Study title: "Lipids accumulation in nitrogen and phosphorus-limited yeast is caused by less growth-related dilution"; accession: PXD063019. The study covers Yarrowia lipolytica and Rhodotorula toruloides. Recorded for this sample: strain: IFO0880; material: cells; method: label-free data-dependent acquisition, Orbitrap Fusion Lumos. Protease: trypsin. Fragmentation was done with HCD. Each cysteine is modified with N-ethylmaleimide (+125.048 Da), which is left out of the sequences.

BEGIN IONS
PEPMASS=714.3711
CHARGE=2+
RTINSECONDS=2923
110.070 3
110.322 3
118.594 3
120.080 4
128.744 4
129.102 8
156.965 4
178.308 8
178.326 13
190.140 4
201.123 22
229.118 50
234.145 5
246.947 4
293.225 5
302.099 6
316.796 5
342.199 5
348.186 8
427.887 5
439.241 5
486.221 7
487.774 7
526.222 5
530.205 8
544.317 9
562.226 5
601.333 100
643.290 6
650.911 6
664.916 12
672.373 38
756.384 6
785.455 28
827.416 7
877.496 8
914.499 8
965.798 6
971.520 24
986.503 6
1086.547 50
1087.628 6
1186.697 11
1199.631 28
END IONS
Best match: VQ[Deamidated]IDGELAPGVNSK (secure)
Modifications: deamidation on Q2
Elemental formula: C61H102N16O23
Error: -1.9 ppm
Share of listed intensity explained: 71%
Cleavages seen: 9 of 13
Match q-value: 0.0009
Fragment annotation: 234.145 = y2 +SK; 348.186 = y3 +N; 601.333 = y6 +PGV; 672.373 = y7 +A; 785.455 = y8 +L; 914.499 = y9 +E; 971.520 = y10 +G; 1086.547 = y11 +D; 1199.631 = y12 +I; 229.118 = b2 +VQ[Deamidated]; 342.199 = b3 +I; 643.290 = b6 +DGE; 756.384 = b7 +L; 827.416 = b8 +A; 129.102 = y1-H2O; 201.123 = a2; 302.099 = int DGE